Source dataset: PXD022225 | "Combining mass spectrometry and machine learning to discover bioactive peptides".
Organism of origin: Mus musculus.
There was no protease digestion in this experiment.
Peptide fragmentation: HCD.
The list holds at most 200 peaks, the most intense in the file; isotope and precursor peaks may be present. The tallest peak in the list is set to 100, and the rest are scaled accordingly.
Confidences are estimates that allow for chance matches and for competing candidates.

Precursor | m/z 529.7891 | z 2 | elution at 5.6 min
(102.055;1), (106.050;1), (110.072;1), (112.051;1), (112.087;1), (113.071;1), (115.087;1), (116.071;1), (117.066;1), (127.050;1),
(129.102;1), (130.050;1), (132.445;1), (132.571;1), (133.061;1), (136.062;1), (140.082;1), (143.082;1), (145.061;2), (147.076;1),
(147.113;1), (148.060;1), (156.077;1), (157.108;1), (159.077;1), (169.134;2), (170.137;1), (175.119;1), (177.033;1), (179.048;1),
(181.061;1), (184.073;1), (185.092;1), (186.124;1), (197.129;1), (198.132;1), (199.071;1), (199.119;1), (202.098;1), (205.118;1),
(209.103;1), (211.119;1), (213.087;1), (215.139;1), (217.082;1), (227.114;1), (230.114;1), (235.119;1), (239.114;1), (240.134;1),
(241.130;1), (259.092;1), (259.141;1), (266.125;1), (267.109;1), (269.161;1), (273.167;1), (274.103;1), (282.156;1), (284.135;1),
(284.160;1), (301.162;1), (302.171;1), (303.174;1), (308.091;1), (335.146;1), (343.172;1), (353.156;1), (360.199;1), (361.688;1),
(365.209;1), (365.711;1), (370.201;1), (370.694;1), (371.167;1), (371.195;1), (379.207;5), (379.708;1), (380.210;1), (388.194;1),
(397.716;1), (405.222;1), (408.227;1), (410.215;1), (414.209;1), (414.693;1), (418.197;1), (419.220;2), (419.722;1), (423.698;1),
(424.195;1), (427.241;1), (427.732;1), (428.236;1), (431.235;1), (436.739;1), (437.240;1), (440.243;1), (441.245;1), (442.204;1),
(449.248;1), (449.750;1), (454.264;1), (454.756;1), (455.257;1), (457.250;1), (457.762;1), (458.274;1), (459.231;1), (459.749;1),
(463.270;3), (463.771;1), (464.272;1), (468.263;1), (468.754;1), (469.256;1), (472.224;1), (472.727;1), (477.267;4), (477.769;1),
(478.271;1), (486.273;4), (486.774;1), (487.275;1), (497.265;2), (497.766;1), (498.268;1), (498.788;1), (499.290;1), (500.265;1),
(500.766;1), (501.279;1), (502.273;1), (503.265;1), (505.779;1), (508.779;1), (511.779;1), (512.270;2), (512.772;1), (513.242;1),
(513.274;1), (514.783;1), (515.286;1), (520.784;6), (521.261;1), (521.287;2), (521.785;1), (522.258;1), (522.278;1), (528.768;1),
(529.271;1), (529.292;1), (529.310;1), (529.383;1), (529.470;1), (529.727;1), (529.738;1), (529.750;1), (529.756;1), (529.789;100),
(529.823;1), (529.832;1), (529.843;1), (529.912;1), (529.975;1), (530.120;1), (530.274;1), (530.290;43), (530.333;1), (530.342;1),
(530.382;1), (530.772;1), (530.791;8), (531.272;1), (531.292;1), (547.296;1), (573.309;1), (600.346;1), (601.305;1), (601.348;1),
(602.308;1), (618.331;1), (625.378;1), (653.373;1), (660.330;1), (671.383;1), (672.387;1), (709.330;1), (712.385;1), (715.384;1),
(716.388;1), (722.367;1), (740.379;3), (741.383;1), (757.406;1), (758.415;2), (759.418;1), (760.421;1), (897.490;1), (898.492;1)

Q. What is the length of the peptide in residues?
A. The peptide is 11 residues long.

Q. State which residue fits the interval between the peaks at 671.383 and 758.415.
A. Subtraction gives 87.032, which matches the residue mass of serine (S) (87.032).

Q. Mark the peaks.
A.
ion	m/z
y1 +S	106.050
y2 +V	205.118
y3 +P	302.171
y4 +R	458.274
y6 +AA	600.346
y7 +A	671.383
y8 +S	758.415
y9^2 +R	457.762
y10^2 +S	501.279
b2 +GS	145.061
b3 +R	301.162
b4 +S	388.194
b5 +A	459.231
b7 +AA	601.305
b8 +R	757.406
b8^2	379.207
b9^2 +P	427.732
b10^2 +V	477.267
y3-18	284.160
y4-17	441.245
y7-18	653.373
y9-17	897.490
y9-17^2	449.248
b2-18	127.050
b3-17	284.135
b4-17	371.167
b5-17	442.204
b6-17	513.242
b8-17	740.379
b8-18^2	370.201
b8-17^2	370.694
b9-17^2	419.220
b10-18^2	468.263
b10-17^2	468.754
a2	117.066
a3	273.167
a4	360.199
a5	431.235
a7	573.309
precursor-18^2	520.784
precursor^2	529.789
internal AA-28	115.087
internal AA	143.082
internal SA	159.077
internal PV-28	169.134
internal PV	197.129
internal SAA	230.114
imm(R-17)	112.087
internal PV-28 13C	170.137
internal PV 13C	198.132
y3 13C	303.174
b8-17^2 13C	371.195
b8^2 13C	379.708
b8^2 13C2	380.210
b9-17^2 13C	419.722
b9^2 13C	428.236
y9-17^2 13C	449.750
b10-17^2 13C	469.256
b10^2 13C	477.769
b10^2 13C2	478.271
precursor-18^2 13C	521.287
precursor-18^2 13C2	521.785
y6 13C	601.348
b7 13C	602.308
y7 13C	672.387
b8-17 13C	741.383
y8 13C	759.418
y8 13C2	760.421
y9-17 13C	898.492

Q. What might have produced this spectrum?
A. GSRSAAARPVS
Reliability: high, 99%